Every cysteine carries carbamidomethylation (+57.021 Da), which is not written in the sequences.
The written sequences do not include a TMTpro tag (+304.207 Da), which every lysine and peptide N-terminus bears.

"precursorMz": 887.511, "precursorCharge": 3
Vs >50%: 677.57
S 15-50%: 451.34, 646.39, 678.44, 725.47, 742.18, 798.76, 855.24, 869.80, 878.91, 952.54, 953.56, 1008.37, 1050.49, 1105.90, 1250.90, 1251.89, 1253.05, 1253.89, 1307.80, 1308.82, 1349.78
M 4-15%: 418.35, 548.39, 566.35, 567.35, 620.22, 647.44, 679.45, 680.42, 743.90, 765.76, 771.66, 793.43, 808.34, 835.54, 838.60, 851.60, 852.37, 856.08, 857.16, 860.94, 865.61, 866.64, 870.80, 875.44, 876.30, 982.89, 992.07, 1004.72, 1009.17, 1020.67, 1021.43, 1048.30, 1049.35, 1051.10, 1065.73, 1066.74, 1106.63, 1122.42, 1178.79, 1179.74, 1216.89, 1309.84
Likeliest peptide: ILDKCN[Deamidated]EIISWLDK
Reliability: 0.98
Modified residues: deamidation on N6; Calculated monoisotopic mass: 2659.5077 Da; Share of listed intensity explained: 46%; Cleavages seen: 10 of 13; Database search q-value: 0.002; Precursor neutral mass: 2659.511 Da; Order taken from the database: L2-D3, K4-N6
Fragment assignments:
418.35 b1
451.34 y1
548.39 y2-H2O
566.35 y2
567.35 y2 M+1
646.39 b3
647.44 b3 M+1
677.57 b6 2+
679.45 y3
742.18 b7 2+
798.76 b8 2+
855.24 b9 2+
865.61 y4
952.54 y5
953.56 y5 M+1
1008.37 y11 2+
1048.30 b12 2+
1065.73 y6 or y12 2+
1105.90 b13 2+
1122.42 y13 2+
1178.79 y7
1179.74 y7 M+1
1307.80 y8
1308.82 y8 M+1

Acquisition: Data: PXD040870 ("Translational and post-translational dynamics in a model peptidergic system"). The sample is from Rattus norvegicus. Recorded for this sample: strain: Sprague Dawley; material: supraoptic nucleus (neuronal cell bodies); group: treatments mixed within TMT plex: control and 48 h water deprivation; fraction: 13. Digestion was done with trypsin. For these measurements the instrument was Orbitrap Fusion Lumos and fragmentation was done by CID. Fragment tolerance: 0.5 m/z.